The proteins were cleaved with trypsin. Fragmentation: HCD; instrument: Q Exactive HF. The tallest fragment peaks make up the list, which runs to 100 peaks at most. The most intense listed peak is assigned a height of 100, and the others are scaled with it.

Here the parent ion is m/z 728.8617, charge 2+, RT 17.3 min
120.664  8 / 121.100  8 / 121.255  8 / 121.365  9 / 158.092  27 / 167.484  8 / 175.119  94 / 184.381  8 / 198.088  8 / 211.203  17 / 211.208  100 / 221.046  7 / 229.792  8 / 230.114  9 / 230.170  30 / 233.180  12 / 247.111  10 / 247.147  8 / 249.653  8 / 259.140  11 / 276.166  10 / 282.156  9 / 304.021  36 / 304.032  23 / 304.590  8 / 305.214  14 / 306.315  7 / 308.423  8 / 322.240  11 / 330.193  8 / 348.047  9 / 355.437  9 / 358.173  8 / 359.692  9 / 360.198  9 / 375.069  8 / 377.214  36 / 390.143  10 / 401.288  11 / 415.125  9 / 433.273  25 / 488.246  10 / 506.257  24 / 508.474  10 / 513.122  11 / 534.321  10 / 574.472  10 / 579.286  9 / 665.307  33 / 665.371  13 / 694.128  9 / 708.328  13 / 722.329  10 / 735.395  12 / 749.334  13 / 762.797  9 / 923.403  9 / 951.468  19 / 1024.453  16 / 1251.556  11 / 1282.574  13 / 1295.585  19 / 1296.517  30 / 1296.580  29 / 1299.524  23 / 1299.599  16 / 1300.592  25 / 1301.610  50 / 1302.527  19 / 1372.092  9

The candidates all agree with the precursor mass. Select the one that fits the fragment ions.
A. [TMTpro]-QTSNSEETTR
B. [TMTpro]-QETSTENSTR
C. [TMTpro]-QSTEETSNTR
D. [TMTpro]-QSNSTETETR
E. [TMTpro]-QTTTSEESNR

The answer is A. Matching b and y ions: 11 for A, 4 for B, 4 for C, 6 for D and 5 for E.

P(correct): 0.99
Fragment assignments: {"175.119": "y1+", "377.214": "y3+", "158.092": "y1-NH3+", "433.273": "b1+", "506.257": "y4+", "951.468": "b6+", "1024.453": "y9+", "305.214": "cleaved tag", "735.395": "b4+", "259.140": "y2-NH3+", "534.321": "b2+", "488.246": "y4-H2O+", "276.166": "y2+", "722.329": "y6+", "923.403": "y8+"}